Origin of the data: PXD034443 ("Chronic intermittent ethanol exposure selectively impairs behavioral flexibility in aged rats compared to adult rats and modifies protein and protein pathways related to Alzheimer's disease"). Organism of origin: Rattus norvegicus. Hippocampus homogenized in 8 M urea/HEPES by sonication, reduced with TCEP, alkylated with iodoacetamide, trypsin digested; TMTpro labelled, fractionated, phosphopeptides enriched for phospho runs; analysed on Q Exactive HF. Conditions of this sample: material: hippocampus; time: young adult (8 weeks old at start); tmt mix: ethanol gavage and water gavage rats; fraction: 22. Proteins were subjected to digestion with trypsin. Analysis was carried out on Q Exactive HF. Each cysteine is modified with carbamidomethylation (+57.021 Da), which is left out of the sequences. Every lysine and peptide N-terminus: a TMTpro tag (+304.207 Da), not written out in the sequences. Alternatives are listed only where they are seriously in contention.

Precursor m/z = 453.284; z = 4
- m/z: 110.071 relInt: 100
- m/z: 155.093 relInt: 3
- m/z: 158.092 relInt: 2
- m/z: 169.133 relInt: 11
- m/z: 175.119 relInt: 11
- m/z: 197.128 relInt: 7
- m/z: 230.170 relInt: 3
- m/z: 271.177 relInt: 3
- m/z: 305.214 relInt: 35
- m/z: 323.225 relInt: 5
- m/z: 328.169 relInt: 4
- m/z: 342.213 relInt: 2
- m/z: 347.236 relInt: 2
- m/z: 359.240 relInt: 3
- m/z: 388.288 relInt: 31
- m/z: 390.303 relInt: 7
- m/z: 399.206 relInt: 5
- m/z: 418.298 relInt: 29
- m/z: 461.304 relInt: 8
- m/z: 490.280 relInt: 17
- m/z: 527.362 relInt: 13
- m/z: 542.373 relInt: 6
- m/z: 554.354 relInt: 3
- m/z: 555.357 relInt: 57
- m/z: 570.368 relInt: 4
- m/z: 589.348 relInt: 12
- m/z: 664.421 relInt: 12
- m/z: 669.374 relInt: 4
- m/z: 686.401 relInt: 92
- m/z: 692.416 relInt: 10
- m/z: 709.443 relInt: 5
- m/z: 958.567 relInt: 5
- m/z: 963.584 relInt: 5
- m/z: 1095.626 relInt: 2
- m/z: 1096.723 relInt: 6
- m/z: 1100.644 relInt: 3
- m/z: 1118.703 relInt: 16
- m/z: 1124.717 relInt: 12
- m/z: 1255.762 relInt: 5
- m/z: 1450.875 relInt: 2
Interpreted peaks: [(175.119, "y1 +R"), (359.240, "y3 +AL"), (490.280, "y4 +M"), (589.348, "y5 +V"), (686.401, "y6 +P"), (1118.703, "y7 +K"), (1255.762, "y8 +H"), (418.298, "b1 +L"), (555.357, "b2 +H"), (692.416, "b3 +H"), (1124.717, "b4 +K"), (158.092, "y1-NH3"), (271.177, "y2-NH3"), (342.213, "y3-NH3"), (669.374, "y6-NH3"), (554.354, "b4-NH3++"), (390.303, "a1"), (527.362, "a2"), (664.421, "a3"), (1096.723, "a4"), (169.133, "internal PV-CO"), (197.128, "internal PV"), (328.169, "internal PVM"), (399.206, "internal PVMA"), (542.373, "internal HK-CO"), (570.368, "internal HK"), (110.071, "H immonium"), (305.214, "tag ion")]
Best match: LHHKPVMALR - 0.99
Calculated monoisotopic mass: 1809.1057 Da; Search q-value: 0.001; Source protein: Alpha-aminoadipic semialdehyde synthase, mitochondrial (Aass, A2VCW9); Location: 20-29; Organism: Rattus norvegicus; Order not fixed by the main ion series: A8-L9